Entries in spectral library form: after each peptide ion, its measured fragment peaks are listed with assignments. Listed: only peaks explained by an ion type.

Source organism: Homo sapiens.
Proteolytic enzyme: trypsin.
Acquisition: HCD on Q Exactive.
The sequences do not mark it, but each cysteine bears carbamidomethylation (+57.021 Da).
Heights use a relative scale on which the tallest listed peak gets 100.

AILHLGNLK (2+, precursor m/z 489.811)
110.072 51 imm(H)
129.103 77 y1-H2O
130.087 31 y1-NH3
147.113 45 y1
157.134 100 a2
185.129 54 b2
260.198 12 y2
341.207 61 y6++
364.235 10 internal ILH
397.749 38 y7++
431.263 32 y4
435.273 11 b4
544.347 47 y5
681.408 42 y6
719.427 10 b7
794.492 32 y7
Conf.: 99%

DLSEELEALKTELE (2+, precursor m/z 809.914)
102.056 23 imm(E)
130.051 11 y1-H2O
148.061 50 y1
185.129 7 internal AL
189.088 9 internal SE-CO
199.072 12 internal SE-H2O
201.088 9 internal EA
201.124 100 a2
217.083 31 internal SE
229.119 57 b2
231.098 19 internal TE
242.187 10 internal LK
243.135 19 y2-H2O
259.093 13 internal EE
261.145 54 y2
298.141 23 b3-H2O
314.173 16 internal LEA
316.152 17 b3
328.116 9 internal SEE-H2O
344.184 11 internal TEL
346.126 36 internal SEE
372.178 10 y3-H2O
427.183 20 b4-H2O
445.196 7 b4
459.211 13 internal LSEE
472.278 16 internal LKTE
491.237 7 y4
556.225 13 b5-H2O
574.236 20 b5
619.332 59 y5
687.321 11 b6
732.418 23 y6
785.443 16 y7-H2O
803.455 26 y7
816.361 8 b7
869.386 7 b8-H2O
887.395 18 b8
914.490 14 y8-H2O
932.496 27 y8
1000.486 9 b9
1045.586 18 y9
1174.625 10 y10
1340.667 8 b12-H2O
1358.676 17 b12
Conf.: 99%

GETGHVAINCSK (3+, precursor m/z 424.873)
102.055 51 imm(E)
110.072 92 imm(H)
129.102 57 y1-H2O
133.043 17 imm(C(cam))
147.113 24 y1
159.077 100 a2
187.071 58 b2
195.088 36 internal GH
237.136 14 internal HV
275.083 13 internal NC
278.125 16 internal TGH-H2O
296.136 59 internal TGH
394.178 14 y3
464.737 27 y8++
493.250 25 y9++
508.218 62 y4
543.772 31 y10++
621.303 25 y5
692.337 73 y6
791.401 57 y7
Conf.: 99%

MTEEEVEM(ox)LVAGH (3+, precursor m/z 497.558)
102.056 53 imm(E)
104.054 42 imm(M)
110.072 45 imm(H)
143.119 9 internal VA-CO
156.077 100 y1
171.113 9 internal VA
201.124 18 internal EV-CO
203.103 15 internal TE-CO
205.101 24 a2
213.086 8 internal TE-H2O
213.102 54 y2
215.085 12 b2-H2O
229.119 16 internal EV
231.098 27 internal TE
233.096 20 b2
259.074 12 internal EM(ox)-H2O
277.086 21 internal EM(ox)
284.136 90 y3
344.131 8 b3-H2O
360.143 13 internal TEE
370.125 11 internal EEE-H2O
383.205 63 y4
388.136 13 internal EEE
489.184 11 internal TEEE
491.178 11 b4
579.328 10 y6-CH4SO
602.216 8 b5-H2O
620.224 16 b5
643.324 15 y6
708.370 9 y7-CH4SO
719.293 9 b6
772.363 9 y7
Conf.: 99%

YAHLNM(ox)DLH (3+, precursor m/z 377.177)
110.072 53 imm(H)
136.076 100 imm(Y)
156.077 49 y1
181.109 6 internal AH-CO
207.113 9 a2
209.104 26 internal AH
251.151 10 y2-H2O
269.161 15 y2
322.188 7 internal AHL
372.167 8 b3
384.190 3 y3
416.210 4 y7-CH4SO++
448.210 4 y7++
451.727 3 y8-CH4SO++
475.216 2 y8-NH3++
483.725 3 y8++
581.269 3 y5-CH4SO
645.265 2 y5
694.352 6 y6-CH4SO
758.357 4 y6
Conf.: 99%